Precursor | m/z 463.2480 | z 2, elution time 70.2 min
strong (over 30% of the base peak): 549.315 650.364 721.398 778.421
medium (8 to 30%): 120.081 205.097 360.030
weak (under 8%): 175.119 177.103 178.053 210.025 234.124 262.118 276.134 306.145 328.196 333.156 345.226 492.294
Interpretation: FGATGFLGR - high, 99%
Elemental formula: C43H64N12O11; Calculated monoisotopic mass: 924.4818 Da; Mass error: -0.3 ppm; Bonds covered: 7 of 8; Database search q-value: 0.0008; Protein: NADH dehydrogenase [ubiquinone] 1 alpha subcomplex subunit 9, mitochondrial (NDUFA9, Q16795); Taxon: Homo sapiens; Precursor neutral mass: 924.481 Da; Termini: one end was not made by the enzyme
Peaks accounted for: {"y1": 175.119, "y3": 345.226, "y4": 492.294, "y5": 549.315, "y6": 650.364, "y7": 721.398, "y8": 778.421, "b2": 205.097, "b3": 276.134, "y3-NH3": 328.196, "a2": 177.103, "internal TGF": 306.145, "immonium F": 120.081}

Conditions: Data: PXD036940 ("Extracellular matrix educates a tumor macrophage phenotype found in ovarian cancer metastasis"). This sample is of Homo sapiens origin. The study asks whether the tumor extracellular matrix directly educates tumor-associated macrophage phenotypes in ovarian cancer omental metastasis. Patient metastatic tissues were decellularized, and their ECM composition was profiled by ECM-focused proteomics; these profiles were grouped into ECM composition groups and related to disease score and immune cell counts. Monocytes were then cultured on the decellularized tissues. Sample details: clinical group: ovarian cancer metastasis; extract: ECM enrichment, urea solubilization, trypsin digest. Peptides were produced with trypsin as the protease. Instrument used: Q Exactive.